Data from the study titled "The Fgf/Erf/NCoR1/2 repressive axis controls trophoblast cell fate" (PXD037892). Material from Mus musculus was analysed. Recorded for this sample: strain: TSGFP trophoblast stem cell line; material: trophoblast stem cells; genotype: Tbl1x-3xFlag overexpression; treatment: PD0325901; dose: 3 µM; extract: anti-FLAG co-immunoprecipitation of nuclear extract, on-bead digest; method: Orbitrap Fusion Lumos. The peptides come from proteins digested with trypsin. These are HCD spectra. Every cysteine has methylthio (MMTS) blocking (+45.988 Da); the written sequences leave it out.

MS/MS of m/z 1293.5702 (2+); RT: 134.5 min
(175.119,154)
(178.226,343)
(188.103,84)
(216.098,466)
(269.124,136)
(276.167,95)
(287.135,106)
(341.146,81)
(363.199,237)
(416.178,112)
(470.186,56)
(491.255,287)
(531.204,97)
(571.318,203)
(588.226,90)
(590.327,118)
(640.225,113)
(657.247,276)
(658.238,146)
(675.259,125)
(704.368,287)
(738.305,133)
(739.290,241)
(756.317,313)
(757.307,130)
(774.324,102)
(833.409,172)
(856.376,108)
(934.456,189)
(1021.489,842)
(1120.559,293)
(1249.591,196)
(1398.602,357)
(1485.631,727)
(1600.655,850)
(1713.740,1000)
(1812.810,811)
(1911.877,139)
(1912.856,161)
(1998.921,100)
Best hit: NTAEDGSVVLDSCEVSTENVQSTR [near certain]
Chemical formula: C101H168N30O45S2
Theoretical neutral mass: 2585.1221 Da
Share of listed intensity explained: 85%
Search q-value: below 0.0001
Protein: Kinesin-like protein KIF20B (Kif20b, Q80WE4)
Organism: Mus musculus
Observed mass: 2585.126 Da
What each peak is: 1713.740 is y15+, 1600.655 is y14+, 1021.489 is y9+, 1812.810 is y16+, 1485.631 is y13+, 216.098 is b2+, 1398.602 is y12+, 756.317 is b8-H2O+, 1120.559 is y10+, 491.255 is y4+, 704.368 is y6+, 657.247 is b7-H2O+, 363.199 is y3+, 1249.591 is y11+, 934.456 is y8+, 833.409 is y7+, 175.119 is y1+, 1911.877 is y17+, 269.124 is b3-H2O+, 675.259 is b7+, 590.327 is y5+, 416.178 is b4+, 856.376 is b9-NH3+, 287.135 is b3+, 774.324 is b8+, 1998.921 is y18+, 531.204 is b5+, 276.167 is y2+, 588.226 is b6+, 188.103 is a2+